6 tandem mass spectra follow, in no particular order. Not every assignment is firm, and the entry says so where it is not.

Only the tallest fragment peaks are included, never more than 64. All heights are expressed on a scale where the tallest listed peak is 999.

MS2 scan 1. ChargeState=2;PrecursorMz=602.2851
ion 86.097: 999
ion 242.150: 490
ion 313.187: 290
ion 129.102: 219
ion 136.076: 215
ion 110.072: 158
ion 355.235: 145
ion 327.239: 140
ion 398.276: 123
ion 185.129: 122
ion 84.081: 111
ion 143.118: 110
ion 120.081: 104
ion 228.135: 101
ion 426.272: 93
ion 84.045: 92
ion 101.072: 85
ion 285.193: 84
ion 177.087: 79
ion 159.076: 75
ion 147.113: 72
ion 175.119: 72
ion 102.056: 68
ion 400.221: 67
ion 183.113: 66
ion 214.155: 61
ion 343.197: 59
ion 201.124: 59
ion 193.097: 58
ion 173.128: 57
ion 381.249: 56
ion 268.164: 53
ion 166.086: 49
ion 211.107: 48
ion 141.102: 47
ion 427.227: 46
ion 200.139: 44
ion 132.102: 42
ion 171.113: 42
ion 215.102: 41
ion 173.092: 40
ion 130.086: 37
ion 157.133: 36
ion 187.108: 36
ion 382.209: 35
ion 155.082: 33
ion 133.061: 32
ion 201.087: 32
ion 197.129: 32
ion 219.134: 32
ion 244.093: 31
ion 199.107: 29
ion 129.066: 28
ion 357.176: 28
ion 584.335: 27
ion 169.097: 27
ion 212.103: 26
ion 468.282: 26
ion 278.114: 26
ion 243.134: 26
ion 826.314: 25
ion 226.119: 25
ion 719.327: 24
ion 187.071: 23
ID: LNEQYEHASI - 0.75 / something else - 0.25
Fragment assignments:
ion 86.097: 999 immonium L/I
ion 242.150: 490 ?
ion 313.187: 290 ?
ion 129.102: 219 ?
ion 136.076: 215 immonium Y
ion 110.072: 158 immonium H
ion 355.235: 145 ?
ion 327.239: 140 ?
ion 398.276: 123 ?
ion 185.129: 122 ?
ion 84.081: 111 ?
ion 143.118: 110 ?
ion 120.081: 104 ?
ion 228.135: 101 b2
ion 426.272: 93 ?
ion 84.045: 92 immonium E-H2O
ion 101.072: 85 immonium Q
ion 285.193: 84 ?
ion 177.087: 79 ?
ion 159.076: 75 ?
ion 147.113: 72 ?
ion 175.119: 72 ?
ion 102.056: 68 immonium E
ion 400.221: 67 ?
ion 183.113: 66 ?
ion 214.155: 61 ?
ion 343.197: 59 ?
ion 201.124: 59 y2-H2O
ion 193.097: 58 ?
ion 173.128: 57 ?
ion 381.249: 56 ?
ion 268.164: 53 ?
ion 166.086: 49 ?
ion 211.107: 48 b2-NH3
ion 141.102: 47 ?
ion 427.227: 46 y4
ion 200.139: 44 a2
ion 132.102: 42 y1
ion 171.113: 42 ?
ion 215.102: 41 ?
ion 173.092: 40 ?
ion 130.086: 37 ?
ion 157.133: 36 ?
ion 187.108: 36 ?
ion 382.209: 35 ?
ion 155.082: 33 ?
ion 133.061: 32 ?
ion 201.087: 32 ?
ion 197.129: 32 ?
ion 219.134: 32 y2
ion 244.093: 31 ?
ion 199.107: 29 ?
ion 129.066: 28 ?
ion 357.176: 28 b3
ion 584.335: 27 ?
ion 169.097: 27 ?
ion 212.103: 26 ?
ion 468.282: 26 ?
ion 278.114: 26 ?
ion 243.134: 26 ?
ion 826.314: 25 ?
ion 226.119: 25 ?
ion 719.327: 24 y6
ion 187.071: 23 ?

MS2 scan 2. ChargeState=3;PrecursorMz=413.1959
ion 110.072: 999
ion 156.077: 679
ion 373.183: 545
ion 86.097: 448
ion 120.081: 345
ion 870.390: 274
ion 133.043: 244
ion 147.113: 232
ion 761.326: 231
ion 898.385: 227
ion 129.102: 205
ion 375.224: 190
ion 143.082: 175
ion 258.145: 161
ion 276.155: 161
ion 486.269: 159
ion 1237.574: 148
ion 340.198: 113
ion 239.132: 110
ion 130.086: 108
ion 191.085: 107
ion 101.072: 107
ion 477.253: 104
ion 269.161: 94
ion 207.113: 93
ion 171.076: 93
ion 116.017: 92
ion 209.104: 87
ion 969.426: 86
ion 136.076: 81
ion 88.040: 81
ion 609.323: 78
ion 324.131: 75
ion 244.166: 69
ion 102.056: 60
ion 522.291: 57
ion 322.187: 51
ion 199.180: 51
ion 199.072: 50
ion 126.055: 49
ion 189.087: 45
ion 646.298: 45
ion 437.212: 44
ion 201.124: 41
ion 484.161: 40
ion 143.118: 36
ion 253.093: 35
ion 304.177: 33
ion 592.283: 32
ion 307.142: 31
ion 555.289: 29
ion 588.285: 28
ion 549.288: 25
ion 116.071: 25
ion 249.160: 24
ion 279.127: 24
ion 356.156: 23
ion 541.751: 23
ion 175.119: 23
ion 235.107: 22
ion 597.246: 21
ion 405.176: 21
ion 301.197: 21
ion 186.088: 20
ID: RTDLC[Carbamidomethyl]DHALH - 0.99
Mods: carbamidomethylation on C5
Intensity explained: 62%
Fragment assignments:
ion 110.072: 999 immonium H
ion 156.077: 679 y1
ion 373.183: 545 b3
ion 86.097: 448 immonium L/I
ion 120.081: 345 ?
ion 870.390: 274 a7
ion 133.043: 244 immonium C(cam)
ion 147.113: 232 ?
ion 761.326: 231 b6
ion 898.385: 227 b7
ion 129.102: 205 ?
ion 375.224: 190 ?
ion 143.082: 175 ?
ion 258.145: 161 ?
ion 276.155: 161 ?
ion 486.269: 159 b4
ion 1237.574: 148 prec
ion 340.198: 113 y3
ion 239.132: 110 y4 2+
ion 130.086: 108 ?
ion 191.085: 107 ?
ion 101.072: 107 ?
ion 477.253: 104 y4
ion 269.161: 94 y2
ion 207.113: 93 ?
ion 171.076: 93 ?
ion 116.017: 92 ?
ion 209.104: 87 internal HA
ion 969.426: 86 b8
ion 136.076: 81 ?
ion 88.040: 81 immonium D
ion 609.323: 78 ?
ion 324.131: 75 internal DHA
ion 244.166: 69 ?
ion 102.056: 60 ?
ion 522.291: 57 ?
ion 322.187: 51 y3-H2O
ion 199.180: 51 ?
ion 199.072: 50 ?
ion 126.055: 49 ?
ion 189.087: 45 ?
ion 646.298: 45 b5
ion 437.212: 44 internal DHAL
ion 201.124: 41 ?
ion 484.161: 40 internal C[Carbamidomethyl]DHA
ion 143.118: 36 ?
ion 253.093: 35 internal DH
ion 304.177: 33 ?
ion 592.283: 32 y5
ion 307.142: 31 ?
ion 555.289: 29 ?
ion 588.285: 28 ?
ion 549.288: 25 ?
ion 116.071: 25 ?
ion 249.160: 24 ?
ion 279.127: 24 ?
ion 356.156: 23 b3-NH3
ion 541.751: 23 b9 2+
ion 175.119: 23 ?
ion 235.107: 22 ?
ion 597.246: 21 ?
ion 405.176: 21 ?
ion 301.197: 21 ?
ion 186.088: 20 ?

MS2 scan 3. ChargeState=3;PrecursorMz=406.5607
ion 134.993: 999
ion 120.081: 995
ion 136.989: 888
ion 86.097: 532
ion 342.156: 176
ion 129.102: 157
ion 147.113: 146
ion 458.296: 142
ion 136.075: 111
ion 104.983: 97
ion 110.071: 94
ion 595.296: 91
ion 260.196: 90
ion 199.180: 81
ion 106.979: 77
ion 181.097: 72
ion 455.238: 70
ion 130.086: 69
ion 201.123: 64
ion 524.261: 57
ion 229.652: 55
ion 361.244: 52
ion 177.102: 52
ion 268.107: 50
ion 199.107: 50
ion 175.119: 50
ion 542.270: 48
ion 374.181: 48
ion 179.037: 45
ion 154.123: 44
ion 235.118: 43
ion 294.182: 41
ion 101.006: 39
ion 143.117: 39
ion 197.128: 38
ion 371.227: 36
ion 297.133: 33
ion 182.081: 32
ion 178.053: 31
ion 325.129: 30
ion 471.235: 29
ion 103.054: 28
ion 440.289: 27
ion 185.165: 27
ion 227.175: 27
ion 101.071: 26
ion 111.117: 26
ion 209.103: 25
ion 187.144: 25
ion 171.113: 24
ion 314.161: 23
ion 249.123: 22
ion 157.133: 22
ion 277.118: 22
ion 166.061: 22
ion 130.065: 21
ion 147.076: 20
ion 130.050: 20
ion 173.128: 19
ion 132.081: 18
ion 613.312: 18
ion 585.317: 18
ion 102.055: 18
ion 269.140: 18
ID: [Carbamidomethyl]-FHISAFPTLK - 0.50 / FH[Carbamidomethyl]ISAFPTLK - 0.20 / something else - 0.30
Fragment assignments for the leading candidate:
ion 134.993: 999 ?
ion 120.081: 995 immonium F
ion 136.989: 888 ?
ion 86.097: 532 immonium L/I
ion 342.156: 176 b2
ion 129.102: 157 y1-H2O
ion 147.113: 146 y1
ion 458.296: 142 y4
ion 136.075: 111 ?
ion 104.983: 97 ?
ion 110.071: 94 immonium H
ion 595.296: 91 b5-H2O
ion 260.196: 90 y2
ion 199.180: 81 ?
ion 106.979: 77 ?
ion 181.097: 72 internal PT-H2O
ion 455.238: 70 b3
ion 130.086: 69 y1-NH3
ion 201.123: 64 internal IS
ion 524.261: 57 b4-H2O
ion 229.652: 55 y4 2+
ion 361.244: 52 y3
ion 177.102: 52 a1
ion 268.107: 50 ?
ion 199.107: 50 internal PT
ion 175.119: 50 ?
ion 542.270: 48 b4
ion 374.181: 48 ?
ion 179.037: 45 ?
ion 154.123: 44 ?
ion 235.118: 43 ?
ion 294.182: 41 y5-H2O 2+
ion 101.006: 39 ?
ion 143.117: 39 ?
ion 197.128: 38 ?
ion 371.227: 36 ?
ion 297.133: 33 ?
ion 182.081: 32 ?
ion 178.053: 31 ?
ion 325.129: 30 ?
ion 471.235: 29 ?
ion 103.054: 28 ?
ion 440.289: 27 y4-H2O
ion 185.165: 27 ?
ion 227.175: 27 ?
ion 101.071: 26 ?
ion 111.117: 26 ?
ion 209.103: 25 ?
ion 187.144: 25 ?
ion 171.113: 24 internal PT-CO
ion 314.161: 23 a2
ion 249.123: 22 ?
ion 157.133: 22 ?
ion 277.118: 22 ?
ion 166.061: 22 ?
ion 130.065: 21 ?
ion 147.076: 20 ?
ion 130.050: 20 ?
ion 173.128: 19 internal IS-CO
ion 132.081: 18 ?
ion 613.312: 18 b5
ion 585.317: 18 a5
ion 102.055: 18 ?
ion 269.140: 18 ?

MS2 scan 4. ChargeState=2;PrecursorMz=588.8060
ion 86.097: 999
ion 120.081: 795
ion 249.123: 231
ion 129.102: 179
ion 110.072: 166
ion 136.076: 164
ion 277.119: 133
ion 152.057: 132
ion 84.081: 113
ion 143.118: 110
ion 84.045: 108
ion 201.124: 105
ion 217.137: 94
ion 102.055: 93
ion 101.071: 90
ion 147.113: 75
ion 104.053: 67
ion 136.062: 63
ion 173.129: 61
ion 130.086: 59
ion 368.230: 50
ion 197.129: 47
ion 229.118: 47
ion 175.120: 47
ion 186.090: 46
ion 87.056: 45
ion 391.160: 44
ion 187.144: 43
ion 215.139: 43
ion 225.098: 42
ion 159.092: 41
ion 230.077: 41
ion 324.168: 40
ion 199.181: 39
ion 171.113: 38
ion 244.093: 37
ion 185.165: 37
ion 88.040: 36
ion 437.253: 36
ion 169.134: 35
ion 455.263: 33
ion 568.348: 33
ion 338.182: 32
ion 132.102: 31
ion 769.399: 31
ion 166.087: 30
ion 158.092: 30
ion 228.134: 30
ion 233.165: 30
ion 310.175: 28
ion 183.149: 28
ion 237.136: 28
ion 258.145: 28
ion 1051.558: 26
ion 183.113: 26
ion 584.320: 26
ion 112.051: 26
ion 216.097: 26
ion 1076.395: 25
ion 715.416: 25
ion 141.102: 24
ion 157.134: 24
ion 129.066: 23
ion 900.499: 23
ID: FENAFLSHVI - 0.90
Mods: none
Intensity explained: 62%
Fragment assignments:
ion 86.097: 999 immonium L/I
ion 120.081: 795 immonium F
ion 249.123: 231 a2
ion 129.102: 179 ?
ion 110.072: 166 immonium H
ion 136.076: 164 ?
ion 277.119: 133 b2
ion 152.057: 132 ?
ion 84.081: 113 ?
ion 143.118: 110 ?
ion 84.045: 108 immonium E-H2O
ion 201.124: 105 internal LS
ion 217.137: 94 ?
ion 102.055: 93 immonium E
ion 101.071: 90 ?
ion 147.113: 75 ?
ion 104.053: 67 ?
ion 136.062: 63 ?
ion 173.129: 61 internal LS-CO
ion 130.086: 59 ?
ion 368.230: 50 y3
ion 197.129: 47 ?
ion 229.118: 47 ?
ion 175.120: 47 ?
ion 186.090: 46 internal NA
ion 87.056: 45 immonium N
ion 391.160: 44 b3
ion 187.144: 43 ?
ion 215.139: 43 ?
ion 225.098: 42 internal SH
ion 159.092: 41 ?
ion 230.077: 41 ?
ion 324.168: 40 internal SHV
ion 199.181: 39 ?
ion 171.113: 38 ?
ion 244.093: 37 internal EN
ion 185.165: 37 ?
ion 88.040: 36 ?
ion 437.253: 36 y4-H2O
ion 169.134: 35 ?
ion 455.263: 33 y4
ion 568.348: 33 y5
ion 338.182: 32 internal LSH
ion 132.102: 31 y1
ion 769.399: 31 ?
ion 166.087: 30 ?
ion 158.092: 30 internal NA-CO
ion 228.134: 30 ?
ion 233.165: 30 ?
ion 310.175: 28 ?
ion 183.149: 28 ?
ion 237.136: 28 internal HV
ion 258.145: 28 ?
ion 1051.558: 26 ?
ion 183.113: 26 internal LS-H2O
ion 584.320: 26 ?
ion 112.051: 26 ?
ion 216.097: 26 internal EN-CO
ion 1076.395: 25 ?
ion 715.416: 25 y6
ion 141.102: 24 ?
ion 157.134: 24 ?
ion 129.066: 23 ?
ion 900.499: 23 y8

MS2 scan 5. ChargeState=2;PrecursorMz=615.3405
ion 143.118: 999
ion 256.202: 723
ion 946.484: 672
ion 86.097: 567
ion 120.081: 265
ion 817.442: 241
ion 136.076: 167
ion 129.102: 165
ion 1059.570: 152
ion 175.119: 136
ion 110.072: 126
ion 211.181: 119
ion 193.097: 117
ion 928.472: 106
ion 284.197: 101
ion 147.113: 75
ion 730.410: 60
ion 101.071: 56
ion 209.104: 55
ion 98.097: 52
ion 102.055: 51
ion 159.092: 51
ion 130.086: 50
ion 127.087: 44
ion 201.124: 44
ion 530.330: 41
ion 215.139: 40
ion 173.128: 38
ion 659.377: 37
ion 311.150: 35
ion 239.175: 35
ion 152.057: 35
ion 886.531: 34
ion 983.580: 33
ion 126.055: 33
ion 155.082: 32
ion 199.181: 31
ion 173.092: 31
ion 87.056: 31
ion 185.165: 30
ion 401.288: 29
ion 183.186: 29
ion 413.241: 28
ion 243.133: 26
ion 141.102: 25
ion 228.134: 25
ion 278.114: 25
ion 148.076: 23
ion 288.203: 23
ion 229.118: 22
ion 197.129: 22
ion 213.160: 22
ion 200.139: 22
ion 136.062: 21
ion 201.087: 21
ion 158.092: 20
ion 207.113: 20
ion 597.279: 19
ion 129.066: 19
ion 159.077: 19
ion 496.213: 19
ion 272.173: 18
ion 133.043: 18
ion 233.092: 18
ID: [Carbamidomethyl]-LIESAEELIR - 0.85 / something else - 0.15
Mods: carbamidomethylation on the N-terminus
Intensity explained: 66%
Fragment assignments:
ion 143.118: 999 a1
ion 256.202: 723 a2
ion 946.484: 672 y8
ion 86.097: 567 immonium L/I
ion 120.081: 265 ?
ion 817.442: 241 y7
ion 136.076: 167 ?
ion 129.102: 165 ?
ion 1059.570: 152 y9
ion 175.119: 136 y1
ion 110.072: 126 ?
ion 211.181: 119 ?
ion 193.097: 117 ?
ion 928.472: 106 y8-H2O
ion 284.197: 101 b2
ion 147.113: 75 ?
ion 730.410: 60 y6
ion 101.071: 56 ?
ion 209.104: 55 ?
ion 98.097: 52 ?
ion 102.055: 51 immonium E
ion 159.092: 51 ?
ion 130.086: 50 ?
ion 127.087: 44 ?
ion 201.124: 44 ?
ion 530.330: 41 y4
ion 215.139: 40 internal IE-CO
ion 173.128: 38 ?
ion 659.377: 37 y5
ion 311.150: 35 ?
ion 239.175: 35 ?
ion 152.057: 35 ?
ion 886.531: 34 ?
ion 983.580: 33 ?
ion 126.055: 33 ?
ion 155.082: 32 ?
ion 199.181: 31 ?
ion 173.092: 31 internal AE-CO
ion 87.056: 31 ?
ion 185.165: 30 ?
ion 401.288: 29 y3
ion 183.186: 29 ?
ion 413.241: 28 b3
ion 243.133: 26 internal IE
ion 141.102: 25 ?
ion 228.134: 25 ?
ion 278.114: 25 ?
ion 148.076: 23 ?
ion 288.203: 23 y2
ion 229.118: 22 ?
ion 197.129: 22 ?
ion 213.160: 22 ?
ion 200.139: 22 ?
ion 136.062: 21 ?
ion 201.087: 21 internal AE
ion 158.092: 20 y1-NH3
ion 207.113: 20 ?
ion 597.279: 19 ?
ion 129.066: 19 ?
ion 159.077: 19 internal SA
ion 496.213: 19 ?
ion 272.173: 18 ?
ion 133.043: 18 ?
ion 233.092: 18 ?

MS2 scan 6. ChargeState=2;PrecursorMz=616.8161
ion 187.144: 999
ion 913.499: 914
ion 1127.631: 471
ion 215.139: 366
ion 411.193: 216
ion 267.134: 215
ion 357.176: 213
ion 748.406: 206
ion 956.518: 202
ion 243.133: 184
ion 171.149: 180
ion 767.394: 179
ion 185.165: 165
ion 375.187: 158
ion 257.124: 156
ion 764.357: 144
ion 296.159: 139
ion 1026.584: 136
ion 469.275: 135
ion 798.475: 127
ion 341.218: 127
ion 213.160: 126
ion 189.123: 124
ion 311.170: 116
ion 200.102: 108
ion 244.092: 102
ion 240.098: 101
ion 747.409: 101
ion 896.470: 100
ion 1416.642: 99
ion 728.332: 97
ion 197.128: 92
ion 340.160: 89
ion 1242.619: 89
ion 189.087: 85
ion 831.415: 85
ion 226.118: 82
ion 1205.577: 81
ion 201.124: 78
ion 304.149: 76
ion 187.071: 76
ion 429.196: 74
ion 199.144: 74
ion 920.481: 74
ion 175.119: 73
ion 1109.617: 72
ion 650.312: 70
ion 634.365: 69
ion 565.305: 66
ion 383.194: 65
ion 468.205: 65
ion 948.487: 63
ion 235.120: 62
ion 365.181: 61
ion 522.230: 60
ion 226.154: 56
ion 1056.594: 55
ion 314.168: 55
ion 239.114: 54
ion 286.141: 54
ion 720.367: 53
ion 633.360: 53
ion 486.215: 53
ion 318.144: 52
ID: LVQQPQNASTF - 0.70 / something else - 0.30
Fragment assignments:
ion 187.144: 999 ?
ion 913.499: 914 ?
ion 1127.631: 471 ?
ion 215.139: 366 ?
ion 411.193: 216 ?
ion 267.134: 215 y2
ion 357.176: 213 ?
ion 748.406: 206 ?
ion 956.518: 202 ?
ion 243.133: 184 ?
ion 171.149: 180 ?
ion 767.394: 179 ?
ion 185.165: 165 a2
ion 375.187: 158 ?
ion 257.124: 156 ?
ion 764.357: 144 y7
ion 296.159: 139 ?
ion 1026.584: 136 ?
ion 469.275: 135 b4
ion 798.475: 127 ?
ion 341.218: 127 b3
ion 213.160: 126 b2
ion 189.123: 124 ?
ion 311.170: 116 ?
ion 200.102: 108 ?
ion 244.092: 102 ?
ion 240.098: 101 ?
ion 747.409: 101 ?
ion 896.470: 100 ?
ion 1416.642: 99 ?
ion 728.332: 97 ?
ion 197.128: 92 ?
ion 340.160: 89 ?
ion 1242.619: 89 ?
ion 189.087: 85 ?
ion 831.415: 85 ?
ion 226.118: 82 ?
ion 1205.577: 81 ?
ion 201.124: 78 ?
ion 304.149: 76 ?
ion 187.071: 76 ?
ion 429.196: 74 ?
ion 199.144: 74 ?
ion 920.481: 74 ?
ion 175.119: 73 ?
ion 1109.617: 72 ?
ion 650.312: 70 ?
ion 634.365: 69 ?
ion 565.305: 66 ?
ion 383.194: 65 ?
ion 468.205: 65 ?
ion 948.487: 63 b9-H2O
ion 235.120: 62 ?
ion 365.181: 61 ?
ion 522.230: 60 ?
ion 226.154: 56 ?
ion 1056.594: 55 ?
ion 314.168: 55 ?
ion 239.114: 54 ?
ion 286.141: 54 ?
ion 720.367: 53 ?
ion 633.360: 53 ?
ion 486.215: 53 ?
ion 318.144: 52 ?

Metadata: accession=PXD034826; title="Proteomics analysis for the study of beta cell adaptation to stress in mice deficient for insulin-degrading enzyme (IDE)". Species sampled: Mus musculus. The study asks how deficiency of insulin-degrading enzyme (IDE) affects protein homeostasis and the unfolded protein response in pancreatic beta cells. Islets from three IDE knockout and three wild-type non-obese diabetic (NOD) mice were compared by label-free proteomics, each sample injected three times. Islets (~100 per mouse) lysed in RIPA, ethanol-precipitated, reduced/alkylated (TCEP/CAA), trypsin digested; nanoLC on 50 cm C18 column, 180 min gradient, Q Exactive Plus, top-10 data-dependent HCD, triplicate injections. The sample was digested using trypsin. Fragment m/z values are singly charged equivalents where a charge could be assigned, and as recorded otherwise.